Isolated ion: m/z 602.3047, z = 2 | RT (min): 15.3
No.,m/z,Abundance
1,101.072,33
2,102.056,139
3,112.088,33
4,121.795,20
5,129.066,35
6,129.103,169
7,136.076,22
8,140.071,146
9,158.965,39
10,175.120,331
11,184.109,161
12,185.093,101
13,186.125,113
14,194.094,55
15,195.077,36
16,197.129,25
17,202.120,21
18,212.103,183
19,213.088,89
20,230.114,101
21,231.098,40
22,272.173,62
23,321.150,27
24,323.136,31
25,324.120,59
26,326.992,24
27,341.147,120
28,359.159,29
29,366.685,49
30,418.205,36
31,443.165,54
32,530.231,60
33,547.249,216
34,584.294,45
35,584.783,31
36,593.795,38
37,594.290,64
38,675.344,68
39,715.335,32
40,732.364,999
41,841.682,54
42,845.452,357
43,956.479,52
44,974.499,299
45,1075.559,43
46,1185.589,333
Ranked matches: {"QTEIGKEQDR": "99%"}
PTMs: none
Molecular formula: C48H82N16O20
Monoisotopic mass: 1202.5891 Da
Cleavages seen: 8 of 9
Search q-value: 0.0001
Annotated peaks:
175.120,y1
418.205,y3
547.249,y4
675.344,y5
732.364,y6
366.685,y6^2
845.452,y7
974.499,y8
1075.559,y9
230.114,b2
359.159,b3
530.231,y4-NH3
715.335,y6-NH3
956.479,y8-H2O
212.103,b2-H2O
213.088,b2-NH3
341.147,b3-H2O
101.072,a1
202.120,a2
593.795,prec-NH3^2
186.125,internal-GK
231.098,internal-TE
102.056,imm(E)
112.088,imm(R-NH3)

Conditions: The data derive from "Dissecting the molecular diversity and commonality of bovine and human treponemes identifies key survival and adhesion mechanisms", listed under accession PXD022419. Recorded for this sample: organism: Treponema sp. T19; material: cell pellet. The protein sample was treated with trypsin for digestion. Analysis was carried out on Q Exactive.